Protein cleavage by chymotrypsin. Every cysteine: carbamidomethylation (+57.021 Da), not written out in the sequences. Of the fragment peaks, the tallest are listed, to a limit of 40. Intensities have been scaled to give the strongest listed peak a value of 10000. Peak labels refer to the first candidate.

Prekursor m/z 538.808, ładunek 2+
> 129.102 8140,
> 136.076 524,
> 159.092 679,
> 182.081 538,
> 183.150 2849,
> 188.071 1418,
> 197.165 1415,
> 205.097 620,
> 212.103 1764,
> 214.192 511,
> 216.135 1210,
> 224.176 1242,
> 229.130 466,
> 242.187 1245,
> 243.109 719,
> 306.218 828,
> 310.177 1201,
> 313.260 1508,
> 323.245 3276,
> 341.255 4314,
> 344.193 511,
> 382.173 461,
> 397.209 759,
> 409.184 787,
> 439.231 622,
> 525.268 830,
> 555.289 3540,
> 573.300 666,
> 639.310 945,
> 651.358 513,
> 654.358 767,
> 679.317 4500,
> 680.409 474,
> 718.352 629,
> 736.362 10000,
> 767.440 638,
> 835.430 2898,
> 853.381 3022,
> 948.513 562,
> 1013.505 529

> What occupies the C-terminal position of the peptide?
Tyrosine, symbol Y.

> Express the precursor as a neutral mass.
Computed: 1075.601 Da. Method: (m/z − 1.00728) × 2.

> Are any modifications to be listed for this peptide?
No modifications to list.

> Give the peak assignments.
- 182.081: y_1 +Y
- 310.177: y_2 +K
- 397.209: y_3 +S
- 525.268: y_4 +Q
- 639.310: y_5 +N
- 736.362: y_6 +P
- 835.430: y_7 +V
- 948.513: y_8 +L
- 242.187: b_2 +KL
- 341.255: b_3 +V
- 680.409: b_6 +PNQ
- 767.440: b_7 +S
- 718.352: y_6-H2O
- 224.176: b_2-H2O
- 323.245: b_3-H2O
- 214.192: a_2
- 313.260: a_3
- 212.103: int. PN
- 216.135: int. SK
- 243.109: int. NQ
- 344.193: int. QSK
- 439.231: int. VPNQ
- 555.289: int. PNQSK
- 136.076: imm Y

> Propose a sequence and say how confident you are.
* KLVPNQSKY (confidence 0.99)